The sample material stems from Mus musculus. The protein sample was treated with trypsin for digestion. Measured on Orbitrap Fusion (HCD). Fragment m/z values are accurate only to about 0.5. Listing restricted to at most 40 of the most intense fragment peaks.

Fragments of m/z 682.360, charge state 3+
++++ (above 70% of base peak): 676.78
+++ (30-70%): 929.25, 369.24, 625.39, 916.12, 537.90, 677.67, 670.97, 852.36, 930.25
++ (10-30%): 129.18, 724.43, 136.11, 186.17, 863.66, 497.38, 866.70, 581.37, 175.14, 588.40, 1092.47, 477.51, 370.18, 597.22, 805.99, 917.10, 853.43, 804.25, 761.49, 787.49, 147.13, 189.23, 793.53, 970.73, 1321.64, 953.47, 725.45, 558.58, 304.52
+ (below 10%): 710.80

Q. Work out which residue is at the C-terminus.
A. It is arginine (R).

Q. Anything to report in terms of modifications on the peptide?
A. No modifications to list.

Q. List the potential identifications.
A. STMDARPAVYTQVQKPPR
P(correct): 0.99

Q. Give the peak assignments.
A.
mz,ion
136.11,Imm-Y
175.14,y1
189.23,b2
369.24,y3
370.18,y3 iso1
477.51,y8(2+)
497.38,y4
537.90,y14(3+) or b10-H2O(2+)
588.40,b11-H2O(2+)
597.22,b11(2+)
625.39,y5
710.80,b13(2+)
724.43,y6
725.45,y6 iso1
761.49,y13-H2O(2+)
805.99,y14(2+)
852.36,y7
853.43,y7 iso1
863.66,y15(2+)
929.25,y16(2+)
953.47,y8
970.73,y17-H2O(2+)
1092.47,b10
1321.64,b12

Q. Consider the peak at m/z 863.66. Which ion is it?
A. At m/z 863.66: y15(2+), corresponding to the last 15 residues (DARPAVYTQVQKPPR), charge 2+.

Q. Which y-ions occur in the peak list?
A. y1, y3, y4, y5, y6, y7, y8, y14, y15 and y16.

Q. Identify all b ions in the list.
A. b2, b10, b11, b12 and b13.

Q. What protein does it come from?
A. Cadherin-5 (Cdh5, P55284), residues 676 to 693.